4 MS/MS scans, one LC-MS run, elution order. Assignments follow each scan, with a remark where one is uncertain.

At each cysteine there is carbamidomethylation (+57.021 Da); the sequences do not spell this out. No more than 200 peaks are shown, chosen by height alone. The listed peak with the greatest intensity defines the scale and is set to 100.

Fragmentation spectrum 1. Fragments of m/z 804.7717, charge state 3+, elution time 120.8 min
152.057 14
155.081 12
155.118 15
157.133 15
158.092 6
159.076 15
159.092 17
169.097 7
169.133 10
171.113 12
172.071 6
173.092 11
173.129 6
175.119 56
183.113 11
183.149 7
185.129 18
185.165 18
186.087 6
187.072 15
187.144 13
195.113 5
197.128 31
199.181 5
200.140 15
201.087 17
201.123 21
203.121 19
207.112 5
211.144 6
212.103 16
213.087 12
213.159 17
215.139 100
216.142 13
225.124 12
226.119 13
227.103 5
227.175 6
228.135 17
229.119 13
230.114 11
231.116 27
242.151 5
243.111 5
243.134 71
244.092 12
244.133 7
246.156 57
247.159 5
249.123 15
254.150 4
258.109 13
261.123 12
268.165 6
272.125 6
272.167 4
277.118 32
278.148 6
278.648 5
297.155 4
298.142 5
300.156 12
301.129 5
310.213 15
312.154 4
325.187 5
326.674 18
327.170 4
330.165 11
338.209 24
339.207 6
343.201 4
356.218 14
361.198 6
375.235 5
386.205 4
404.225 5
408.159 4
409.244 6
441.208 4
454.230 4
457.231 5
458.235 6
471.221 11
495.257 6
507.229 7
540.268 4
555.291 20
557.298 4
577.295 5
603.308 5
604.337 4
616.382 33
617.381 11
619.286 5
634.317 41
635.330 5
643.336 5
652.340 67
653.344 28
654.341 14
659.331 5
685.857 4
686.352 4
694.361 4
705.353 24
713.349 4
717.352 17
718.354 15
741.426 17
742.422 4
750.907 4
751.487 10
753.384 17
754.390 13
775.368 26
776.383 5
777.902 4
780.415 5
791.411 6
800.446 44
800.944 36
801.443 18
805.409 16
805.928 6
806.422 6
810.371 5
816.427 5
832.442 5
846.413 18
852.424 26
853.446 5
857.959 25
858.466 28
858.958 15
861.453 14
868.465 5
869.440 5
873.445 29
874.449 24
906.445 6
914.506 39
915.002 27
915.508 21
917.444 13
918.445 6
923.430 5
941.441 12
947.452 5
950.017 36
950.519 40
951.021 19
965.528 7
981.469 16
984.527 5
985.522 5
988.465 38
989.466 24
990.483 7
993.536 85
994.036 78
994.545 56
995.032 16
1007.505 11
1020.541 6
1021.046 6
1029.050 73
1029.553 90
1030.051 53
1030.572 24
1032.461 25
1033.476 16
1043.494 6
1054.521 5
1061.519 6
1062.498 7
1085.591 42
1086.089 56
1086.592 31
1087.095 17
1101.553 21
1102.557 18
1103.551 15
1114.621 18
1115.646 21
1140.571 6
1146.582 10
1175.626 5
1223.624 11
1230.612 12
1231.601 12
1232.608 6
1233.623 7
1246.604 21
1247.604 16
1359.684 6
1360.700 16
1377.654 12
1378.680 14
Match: ELLASALDVLNEREKDVLTQR (confidence 0.90)
Theoretical neutral mass: 2411.3020 Da; Mass error: -3.6 ppm; Protein: RNA polymerase sigma factor RpoH (rpoH-2, Q5LTK5); Neutral mass: 2411.293 Da
Fragment matches: 158.092 = y1-NH3, 175.119 = y1, 212.103 = int. ASA-H2O, 215.139 = a2, 216.142 = a2 M+1, 225.124 = b2-H2O, 230.114 = int. ASA, 243.134 = b2, 300.156 = int. ALD, 338.209 = b3-H2O, 356.218 = b3, 404.225 = y3, 409.244 = b4-H2O, 616.382 = y5, 617.381 = y5 M+1, 685.857 = y11-NH3++, 694.361 = y11++, 750.907 = y12++, 800.446 = y13++, 800.944 = y13++ M+1, 801.443 = y13++ M+2, 857.959 = y14++, 858.466 = y14++ M+1, 914.506 = y15++, 915.002 = y15++ M+1, 915.508 = y15++ M+2, 950.017 = y16++, 950.519 = y16++ M+1, 951.021 = y16++ M+2, 984.527 = y17-H2O++, 993.536 = y17++, 994.036 = y17++ M+1, 994.545 = y17++ M+2, 1020.541 = y18-NH3++, 1021.046 = y18-NH3++ M+1, 1029.050 = y18++, 1029.553 = y18++ M+1, 1030.051 = y18++ M+2, 1085.591 = y19++, 1086.089 = y19++ M+1, 1086.592 = y19++ M+2, 1087.095 = y19++ M+3

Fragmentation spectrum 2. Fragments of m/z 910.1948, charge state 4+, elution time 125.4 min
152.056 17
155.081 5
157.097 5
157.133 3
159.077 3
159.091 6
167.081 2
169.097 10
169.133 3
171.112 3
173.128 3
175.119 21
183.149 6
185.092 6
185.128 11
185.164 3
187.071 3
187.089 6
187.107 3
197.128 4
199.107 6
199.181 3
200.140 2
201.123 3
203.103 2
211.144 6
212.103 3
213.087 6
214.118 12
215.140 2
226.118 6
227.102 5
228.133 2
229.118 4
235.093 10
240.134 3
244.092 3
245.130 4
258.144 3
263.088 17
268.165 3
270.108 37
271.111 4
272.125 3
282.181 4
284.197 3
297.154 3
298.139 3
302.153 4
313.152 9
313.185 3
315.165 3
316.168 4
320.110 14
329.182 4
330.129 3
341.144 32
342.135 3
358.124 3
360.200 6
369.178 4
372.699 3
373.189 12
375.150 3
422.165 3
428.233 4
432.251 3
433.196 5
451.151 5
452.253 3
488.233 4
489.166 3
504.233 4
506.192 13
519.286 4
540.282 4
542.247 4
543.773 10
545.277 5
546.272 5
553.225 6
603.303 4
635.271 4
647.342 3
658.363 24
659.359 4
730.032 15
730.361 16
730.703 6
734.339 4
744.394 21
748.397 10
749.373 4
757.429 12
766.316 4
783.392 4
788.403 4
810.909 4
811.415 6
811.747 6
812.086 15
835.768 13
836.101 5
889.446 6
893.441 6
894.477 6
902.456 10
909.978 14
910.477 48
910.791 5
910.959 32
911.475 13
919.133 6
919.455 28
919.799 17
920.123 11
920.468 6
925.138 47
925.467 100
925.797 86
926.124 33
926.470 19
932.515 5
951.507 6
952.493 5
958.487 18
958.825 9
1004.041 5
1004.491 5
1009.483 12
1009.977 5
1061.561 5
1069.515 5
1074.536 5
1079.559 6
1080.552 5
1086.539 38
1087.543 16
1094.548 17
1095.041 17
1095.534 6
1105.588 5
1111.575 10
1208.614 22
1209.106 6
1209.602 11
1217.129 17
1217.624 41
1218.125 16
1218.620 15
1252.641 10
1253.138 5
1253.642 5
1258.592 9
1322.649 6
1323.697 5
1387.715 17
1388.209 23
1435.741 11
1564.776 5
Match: MMMGMLAVPGDAPDTLNSKIEINEQGHVLANGQR (confidence 0.99)
Theoretical neutral mass: 3636.7521 Da; Mass error: -0.5 ppm; Protein: DUF2125 domain-containing protein (SPO3441, Q5LMX1); Neutral mass: 3636.750 Da
Fragment matches: 175.119 = y1, 235.093 = a2, 244.092 = int. GDA, 263.088 = b2, 268.165 = int. AVP, 270.108 = int. PGD, 271.111 = int. PGD M+1, 284.197 = int. LAV, 297.154 = int. LNS-H2O, 302.153 = int. GML, 315.165 = int. LNS, 316.168 = int. MLA, 320.110 = int. MMG, 329.182 = int. TLN, 341.144 = int. PGDA, 360.200 = y3, 369.178 = int. VPGD, 373.189 = int. GMLA, 433.196 = int. MGML, 451.151 = b4, 540.282 = y10++, 545.277 = y5, 553.225 = int. PGDAPD, 658.363 = y6, 757.429 = y7, 766.316 = b7, 894.477 = y8, 925.138 = y26+++, 925.467 = y26+++ M+1, 925.797 = y26+++ M+2, 926.124 = y26+++ M+3, 951.507 = y9, 1004.041 = y18++, 1079.559 = y10, 1080.552 = y10 M+1, 1208.614 = y11, 1217.129 = y22++, 1217.624 = y22++ M+1, 1218.125 = y22++ M+2, 1218.620 = y22++ M+3, 1252.641 = y23++, 1253.138 = y23++ M+1, 1253.642 = y23++ M+2, 1322.649 = y12, 1435.741 = y13, 1564.776 = y14

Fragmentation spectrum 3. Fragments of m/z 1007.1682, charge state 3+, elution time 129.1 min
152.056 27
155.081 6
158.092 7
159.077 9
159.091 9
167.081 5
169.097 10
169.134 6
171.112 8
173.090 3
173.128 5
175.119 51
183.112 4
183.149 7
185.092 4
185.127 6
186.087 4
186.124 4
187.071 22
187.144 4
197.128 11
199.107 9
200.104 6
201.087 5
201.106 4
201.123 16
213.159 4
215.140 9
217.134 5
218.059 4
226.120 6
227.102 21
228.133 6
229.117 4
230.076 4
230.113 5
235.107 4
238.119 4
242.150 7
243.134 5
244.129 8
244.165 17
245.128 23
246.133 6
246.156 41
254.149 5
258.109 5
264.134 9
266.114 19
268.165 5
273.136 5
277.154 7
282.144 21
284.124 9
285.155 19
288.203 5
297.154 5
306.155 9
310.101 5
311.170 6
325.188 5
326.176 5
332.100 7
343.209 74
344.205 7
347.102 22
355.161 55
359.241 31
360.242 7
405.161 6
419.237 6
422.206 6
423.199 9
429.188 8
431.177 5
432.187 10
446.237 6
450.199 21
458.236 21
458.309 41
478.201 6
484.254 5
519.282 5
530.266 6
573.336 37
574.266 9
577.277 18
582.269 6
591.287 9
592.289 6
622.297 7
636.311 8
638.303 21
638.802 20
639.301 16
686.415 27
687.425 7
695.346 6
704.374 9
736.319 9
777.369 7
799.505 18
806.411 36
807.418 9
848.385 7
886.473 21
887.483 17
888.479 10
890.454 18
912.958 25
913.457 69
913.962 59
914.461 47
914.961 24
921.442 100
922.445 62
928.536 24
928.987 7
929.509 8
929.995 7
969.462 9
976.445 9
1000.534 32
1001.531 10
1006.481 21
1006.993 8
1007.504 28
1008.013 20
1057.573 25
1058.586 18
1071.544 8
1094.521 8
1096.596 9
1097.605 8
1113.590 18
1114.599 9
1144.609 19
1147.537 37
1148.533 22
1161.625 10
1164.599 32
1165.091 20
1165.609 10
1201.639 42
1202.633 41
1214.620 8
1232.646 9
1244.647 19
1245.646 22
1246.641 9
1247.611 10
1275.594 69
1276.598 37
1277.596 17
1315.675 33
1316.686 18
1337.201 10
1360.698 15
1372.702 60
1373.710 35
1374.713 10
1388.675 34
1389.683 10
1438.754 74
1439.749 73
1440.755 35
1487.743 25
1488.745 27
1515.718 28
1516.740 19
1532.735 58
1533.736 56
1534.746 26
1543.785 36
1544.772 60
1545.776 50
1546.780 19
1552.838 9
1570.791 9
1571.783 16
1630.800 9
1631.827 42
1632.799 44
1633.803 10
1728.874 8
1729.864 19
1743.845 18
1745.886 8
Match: DALGAAHGLDPEQIVCGNGSEELLDVIAR (confidence 0.99)
Theoretical neutral mass: 3018.4717 Da; Mass error: +3.7 ppm; Protein: Aminotransferase family protein (SPO1468, Q5LTE6); Neutral mass: 3018.483 Da
Fragment matches: 158.092 = y1-NH3, 159.077 = a2, 171.112 = int. LG, 175.119 = y1, 185.127 = int. AL, 187.071 = b2, 199.107 = int. PE-CO, 200.104 = int. GAA, 201.123 = int. LD-CO, 213.159 = int. IV, 215.140 = int. EL-CO, 218.059 = int. CG, 227.102 = int. PE, 229.117 = int. LD, 230.113 = int. EQ-CO, 242.150 = int. QI, 243.134 = int. EL, 246.156 = y2, 258.109 = int. EQ, 282.144 = b3-H2O, 332.100 = int. CGN, 355.161 = int. PEQ, 359.241 = y3, 360.242 = y3 M+1, 423.199 = int. HGLD, 458.309 = y4, 573.336 = y5, 574.266 = b12++, 636.311 = b7, 638.303 = b13++, 638.802 = b13++ M+1, 639.301 = b13++ M+2, 686.415 = y6, 687.425 = y6 M+1, 799.505 = y7, 806.411 = b9, 807.418 = b9 M+1, 921.442 = b10, 922.445 = b10 M+1, 928.536 = y8, 1057.573 = y9, 1144.609 = y10, 1147.537 = b12, 1148.533 = b12 M+1, 1201.639 = y11, 1202.633 = y11 M+1, 1275.594 = b13, 1276.598 = b13 M+1, 1277.596 = b13 M+2, 1315.675 = y12, 1316.686 = y12 M+1, 1372.702 = y13, 1373.710 = y13 M+1, 1374.713 = y13 M+2, 1388.675 = b14, 1389.683 = b14 M+1, 1487.743 = b15, 1488.745 = b15 M+1, 1515.718 = y14-NH3, 1532.735 = y14, 1533.736 = y14 M+1, 1534.746 = y14 M+2, 1631.827 = y15
Likely interfering peptide: ADCPFVWIGDPAHLPSGTPVTLLDDPAR (3+, m/z 1006.50): 343.209 = y3, 347.102 = b3, 458.236 = y4, 1096.596 = y10, 1438.754 = y14

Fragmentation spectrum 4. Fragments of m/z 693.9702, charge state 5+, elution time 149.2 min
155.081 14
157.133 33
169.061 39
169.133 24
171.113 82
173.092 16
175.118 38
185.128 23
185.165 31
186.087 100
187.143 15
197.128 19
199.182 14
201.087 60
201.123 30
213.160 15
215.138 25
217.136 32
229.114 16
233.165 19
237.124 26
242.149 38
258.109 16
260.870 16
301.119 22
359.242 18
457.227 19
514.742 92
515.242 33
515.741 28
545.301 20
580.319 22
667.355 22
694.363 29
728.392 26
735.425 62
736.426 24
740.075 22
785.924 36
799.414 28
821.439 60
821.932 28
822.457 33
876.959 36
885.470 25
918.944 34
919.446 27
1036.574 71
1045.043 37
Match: AVALGAQHILLGDAEIVAAGGQENMTLSPHAAALR (confidence 0.60) or none of these (confidence 0.40)
Neutral mass: 3464.815 Da
Fragment matches: 171.113 = b2, 175.118 = y1, 186.087 = int. AGG, 242.149 = b3, 359.242 = y3, 735.425 = y7, 736.426 = y7 M+1, 822.457 = y8

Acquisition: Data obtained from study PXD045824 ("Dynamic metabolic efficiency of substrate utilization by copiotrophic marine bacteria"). The study covers Alteromonas macleodii and Ruegeria pomeroyi DSS-3. Sample details: strain: DSS-3; material: cells; medium: glucose + acetate. Cleaved with trypsin. Tandem mass spectra were obtained on Orbitrap Fusion.